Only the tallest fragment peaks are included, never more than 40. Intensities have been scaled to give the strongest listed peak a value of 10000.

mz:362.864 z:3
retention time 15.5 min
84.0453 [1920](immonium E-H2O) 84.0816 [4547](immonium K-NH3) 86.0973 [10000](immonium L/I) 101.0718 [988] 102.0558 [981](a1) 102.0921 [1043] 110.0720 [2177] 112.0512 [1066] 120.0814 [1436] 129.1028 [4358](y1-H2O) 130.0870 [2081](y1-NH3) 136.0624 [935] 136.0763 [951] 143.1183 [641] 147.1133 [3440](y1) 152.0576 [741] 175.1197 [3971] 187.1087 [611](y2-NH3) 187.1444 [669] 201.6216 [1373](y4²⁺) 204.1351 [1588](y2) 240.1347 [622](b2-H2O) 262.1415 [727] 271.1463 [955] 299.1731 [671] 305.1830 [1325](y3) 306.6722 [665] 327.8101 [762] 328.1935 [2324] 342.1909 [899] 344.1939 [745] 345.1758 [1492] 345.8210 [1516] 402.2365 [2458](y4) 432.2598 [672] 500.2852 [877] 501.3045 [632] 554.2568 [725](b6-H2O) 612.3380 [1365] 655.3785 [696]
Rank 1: EKGEGALPTGK [good, 90%]
Chemical formula: C46H79N13O17
Matched intensity: 55%
Backbone bonds with an ion: 4 of 10
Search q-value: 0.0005
Organism: Homo sapiens

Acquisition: Derived from Homo sapiens. Conditions of this sample: time: 1 h; method: label-free. Digestion enzyme: trypsin. The technique used to fragment the peptides was HCD.